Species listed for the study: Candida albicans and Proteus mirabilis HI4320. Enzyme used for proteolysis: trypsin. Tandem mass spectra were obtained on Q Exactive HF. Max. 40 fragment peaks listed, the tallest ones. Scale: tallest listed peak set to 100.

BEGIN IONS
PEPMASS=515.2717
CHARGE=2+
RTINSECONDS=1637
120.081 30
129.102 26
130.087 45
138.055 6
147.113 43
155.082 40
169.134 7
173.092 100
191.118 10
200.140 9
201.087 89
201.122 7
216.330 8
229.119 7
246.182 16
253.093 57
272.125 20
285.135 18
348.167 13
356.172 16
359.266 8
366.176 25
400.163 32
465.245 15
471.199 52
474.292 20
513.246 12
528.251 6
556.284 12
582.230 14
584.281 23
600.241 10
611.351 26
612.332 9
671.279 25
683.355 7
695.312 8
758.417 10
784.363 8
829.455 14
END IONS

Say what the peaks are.
173.092 -> a(2)+ | 201.087 -> b(2)+ | 253.093 -> internal HD | 471.199 -> internal AFHD | 130.087 -> y(1)-NH3+ | 147.113 -> y(1)+ | 400.163 -> internal FHD | 120.081 -> Imm-F | 129.102 -> y(1)-H2O+ | 611.351 -> y(5)+ | 671.279 -> b(6)+ | 366.176 -> internal HDI | 474.292 -> y(4)+ | 272.125 -> b(3)+ | 285.135 -> internal FH | 246.182 -> y(2)+ | 356.172 -> internal AFH | 465.245 -> internal HDIV | 829.455 -> y(7)+ | 513.246 -> internal FHDI | 758.417 -> y(6)+ | 784.363 -> b(7)+ | 359.266 -> y(3)+ | 201.122 -> internal DI-CO | 229.119 -> internal DI

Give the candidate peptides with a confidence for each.
#1 AEAFHDIVK (confidence 0.99)

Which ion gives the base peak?
At m/z 173.092 the ion is a(2)+, which denotes the first 2 residues (AE), charge 1+, minus CO.

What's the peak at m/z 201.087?
The m/z 201.087 peak is b(2)+, meaning the first 2 residues (AE), charge 1+.

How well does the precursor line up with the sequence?
The m/z should be 515.2718 in theory, so the error is -0.2 ppm.

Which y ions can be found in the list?
y1, y2, y3, y4, y5, y6 and y7.